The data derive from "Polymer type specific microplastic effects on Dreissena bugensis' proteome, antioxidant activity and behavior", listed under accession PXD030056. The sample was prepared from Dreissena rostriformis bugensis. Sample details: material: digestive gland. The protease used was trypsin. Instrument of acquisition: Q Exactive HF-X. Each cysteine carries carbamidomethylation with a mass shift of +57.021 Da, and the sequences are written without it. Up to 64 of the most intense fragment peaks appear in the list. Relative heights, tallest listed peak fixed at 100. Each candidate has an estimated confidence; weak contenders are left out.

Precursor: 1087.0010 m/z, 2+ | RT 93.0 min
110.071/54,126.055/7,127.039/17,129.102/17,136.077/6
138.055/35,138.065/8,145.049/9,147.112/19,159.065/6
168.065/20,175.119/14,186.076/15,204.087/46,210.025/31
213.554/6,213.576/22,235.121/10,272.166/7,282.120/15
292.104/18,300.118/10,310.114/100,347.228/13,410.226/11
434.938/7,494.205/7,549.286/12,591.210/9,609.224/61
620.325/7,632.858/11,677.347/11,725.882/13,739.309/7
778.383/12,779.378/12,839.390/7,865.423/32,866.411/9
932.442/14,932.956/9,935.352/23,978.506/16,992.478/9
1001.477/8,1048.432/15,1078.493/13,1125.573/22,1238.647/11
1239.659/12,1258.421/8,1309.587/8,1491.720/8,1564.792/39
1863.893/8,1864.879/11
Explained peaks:
* 147.112 = y1 +K
* 347.228 = y3 +SI
* 549.286 = y5 +SD
* 620.325 = y6 +A
* 677.347 = y7 +G
* 778.383 = y8 +T
* 865.423 = y9 +S
* 978.506 = y10 +L
* 1125.573 = y11 +F
* 1238.647 = y12 +I
* 1564.792 = y15 +PND
* 1863.893 = y18 +PSD
* 932.442 = y18²⁺
* 310.114 = b3 +DGH
* 494.205 = b5 +PS
* 609.224 = b6 +D
* 935.352 = b9 +PND
* 1048.432 = b10 +I
* 129.102 = y1-H2O
* 992.478 = y19-NH3²⁺
* 292.104 = b3-H2O
* 591.210 = b6-H2O
* 282.120 = a3
* 1078.493 = precursor-NH3²⁺
* 235.121 = int(HP)
* 300.118 = int(PSD)
* 110.071 = imm. H
* 1239.659 = y12 M+1
Possible identities:
  DGHPSDPNDIFLSTGASDSIK, 99%
Modified residues: none; Share of listed intensity explained: 61%; Bonds covered: 13 of 20; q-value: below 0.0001; From protein: alanine transaminase (DPMN_092291, A0A9D4R0U8); Precursor neutral mass: 2171.987 Da